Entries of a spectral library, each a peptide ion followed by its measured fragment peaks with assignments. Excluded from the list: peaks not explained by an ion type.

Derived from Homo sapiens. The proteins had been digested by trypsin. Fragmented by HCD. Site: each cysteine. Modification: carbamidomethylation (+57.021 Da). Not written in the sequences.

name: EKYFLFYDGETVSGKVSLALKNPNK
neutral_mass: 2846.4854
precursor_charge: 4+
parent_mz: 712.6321
mz_values: [120.082, 129.104, 136.077, 240.137, 258.147, 261.162, 279.100, 283.147, 311.142, 358.213, 372.229, 403.202, 421.213, 424.227, 472.256, 550.274, 568.282, 600.353, 663.357, 678.411, 681.368, 727.946, 728.449, 778.472, 778.971, 784.477, 810.425, 828.440, 871.505, 929.018, 984.594, 1010.550, 1011.048, 1083.670, 1084.080]
intensity_values: [73, 100, 95, 69, 19, 33, 17, 67, 53, 51, 16, 15, 34, 22, 37, 17, 17, 29, 26, 48, 18, 19, 22, 29, 33, 33, 26, 22, 24, 34, 32, 22, 32, 19, 16]
ann: ["imm(F)", "y1-H2O", "imm(Y)", "b2-H2O", "b2", "y2", "int YD", "int YF-CO", "int YF", "y3", "int VSGK", "b3-H2O", "b3", "int YFL", "y4", "b4-H2O", "b4", "y5", "b5-H2O", "y13 2+", "b5", "y14 2+", "y14 2+ isotope", "y15 2+", "y15 2+ isotope", "y7", "b6-H2O", "b6", "y17 2+", "y18 2+", "y9", "y19 2+", "y19 2+ isotope", "y10", "y20 2+"]
P(correct): 0.99

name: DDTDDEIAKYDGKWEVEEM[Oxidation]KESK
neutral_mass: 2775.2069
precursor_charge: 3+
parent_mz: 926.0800
mz_values: [129.103, 231.062, 234.145, 332.109, 544.152, 562.166, 655.804, 673.193, 691.206, 748.356, 767.364, 887.402, 896.407, 920.077, 920.400, 951.455, 986.974, 1124.518, 1223.060, 1281.506, 1310.596, 1466.636]
intensity_values: [51, 65, 74, 40, 21, 24, 34, 24, 44, 36, 17, 42, 43, 72, 100, 24, 72, 42, 38, 40, 39, 21]
ann: ["y1-H2O", "b2", "y2", "b3", "b5-H2O", "b5", "y10 2+", "b6-H2O", "b6", "y12 2+", "y6", "y14 2+", "y7", "precursor-H2O 3+", "precursor-NH3 3+", "y15 2+", "y16 2+", "y9", "y20 2+", "b11", "y10", "b13"]
P(correct): 0.99